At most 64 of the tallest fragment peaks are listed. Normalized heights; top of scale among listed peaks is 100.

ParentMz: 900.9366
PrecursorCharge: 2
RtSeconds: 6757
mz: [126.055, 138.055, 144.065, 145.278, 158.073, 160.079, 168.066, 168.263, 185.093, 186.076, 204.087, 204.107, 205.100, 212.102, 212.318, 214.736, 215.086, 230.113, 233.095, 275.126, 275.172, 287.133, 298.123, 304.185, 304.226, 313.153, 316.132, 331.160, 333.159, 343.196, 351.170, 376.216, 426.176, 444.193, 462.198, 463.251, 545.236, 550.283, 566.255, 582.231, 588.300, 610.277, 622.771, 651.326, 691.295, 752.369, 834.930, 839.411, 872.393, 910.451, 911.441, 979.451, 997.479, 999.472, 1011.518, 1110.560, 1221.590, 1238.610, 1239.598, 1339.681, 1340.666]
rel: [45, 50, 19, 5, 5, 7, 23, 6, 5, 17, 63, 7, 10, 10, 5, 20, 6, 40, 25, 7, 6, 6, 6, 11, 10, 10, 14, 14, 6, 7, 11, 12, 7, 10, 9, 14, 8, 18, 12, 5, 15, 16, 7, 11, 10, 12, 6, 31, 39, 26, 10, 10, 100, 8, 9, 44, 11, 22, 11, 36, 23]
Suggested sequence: MTTQTQISASTTSSTQK
Confidence: very high
PTMs: none; Error: +0.9 ppm; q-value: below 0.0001; From protein: NADH-ubiquinone oxidoreductase chain 5 (ND5, A0A0U1XMA2); Protein positions: 563-579; Organism: Callithrix jacchus; Neutral mass: 1799.859 Da; Residues the ladder does not order: M1-T2, T3-Q4, Q16-K17
Identified fragments:
m/z 205.100: a2
m/z 212.102: TQ-H2O internal
m/z 215.086: b2-H2O
m/z 230.113: TQ internal
m/z 233.095: b2
m/z 275.172: y2
m/z 313.153: TTQ-H2O internal
m/z 316.132: b3-H2O
m/z 331.160: TTQ internal
m/z 343.196: TQI internal
m/z 376.216: y3
m/z 444.193: b4-H2O
m/z 462.198: b4
m/z 463.251: y4
m/z 545.236: b5-H2O
m/z 550.283: y5
m/z 651.326: y6
m/z 691.295: b6
m/z 752.369: y7
m/z 839.411: y8
m/z 910.451: y9
m/z 979.451: y10-H2O
m/z 997.479: y10
m/z 1110.560: y11
m/z 1221.590: y12-NH3
m/z 1238.610: y12
m/z 1339.681: y13

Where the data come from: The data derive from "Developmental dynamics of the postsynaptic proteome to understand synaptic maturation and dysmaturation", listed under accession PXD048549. Species in the dataset: Callithrix jacchus and Mus musculus. Proteolysis was carried out with trypsin. The fragmentation method was HCD, and the measurements were made on Q Exactive HF-X.